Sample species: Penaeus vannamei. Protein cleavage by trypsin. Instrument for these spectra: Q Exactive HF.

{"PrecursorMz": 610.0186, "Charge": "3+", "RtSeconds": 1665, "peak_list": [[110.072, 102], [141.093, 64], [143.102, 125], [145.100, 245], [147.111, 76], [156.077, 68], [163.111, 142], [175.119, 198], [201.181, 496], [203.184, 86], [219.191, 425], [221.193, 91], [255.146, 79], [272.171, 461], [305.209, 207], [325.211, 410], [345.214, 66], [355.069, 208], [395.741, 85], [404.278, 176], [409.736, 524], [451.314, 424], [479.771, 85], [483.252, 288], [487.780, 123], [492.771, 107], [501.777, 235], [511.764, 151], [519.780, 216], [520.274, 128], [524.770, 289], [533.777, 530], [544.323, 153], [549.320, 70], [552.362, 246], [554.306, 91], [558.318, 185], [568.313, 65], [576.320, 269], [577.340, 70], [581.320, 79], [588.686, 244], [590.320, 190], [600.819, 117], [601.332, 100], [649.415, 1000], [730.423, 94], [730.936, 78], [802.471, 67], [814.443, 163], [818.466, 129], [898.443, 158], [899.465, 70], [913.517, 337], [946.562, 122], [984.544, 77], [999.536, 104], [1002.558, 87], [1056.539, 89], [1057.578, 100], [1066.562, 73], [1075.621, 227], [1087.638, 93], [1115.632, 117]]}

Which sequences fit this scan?
[+304.2054]-RLEDM[+15.9949]TLPTK[+304.2054], high

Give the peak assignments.
649.415,y3
533.777,b6^2
409.736,b4^2
451.314,y1
325.211,y3^2
524.770,b6-H2O^2
483.252,b5^2
552.362,y2
588.686,p-CH4SO^3
305.209,whole tag
590.320,b7^2
818.466,b4
1115.632,b7-CH4SO
554.306,y7-H2O^2

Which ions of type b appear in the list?
b4, b5, b6 and b7.

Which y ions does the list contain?
y1, y2 and y3.

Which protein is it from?
Peptidase M28 domain-containing protein (C7M84_012066, A0A423SZU1), residues 273 to 282.

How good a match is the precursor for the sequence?
From the calculated m/z, 610.0201, an error of -2.5 ppm follows.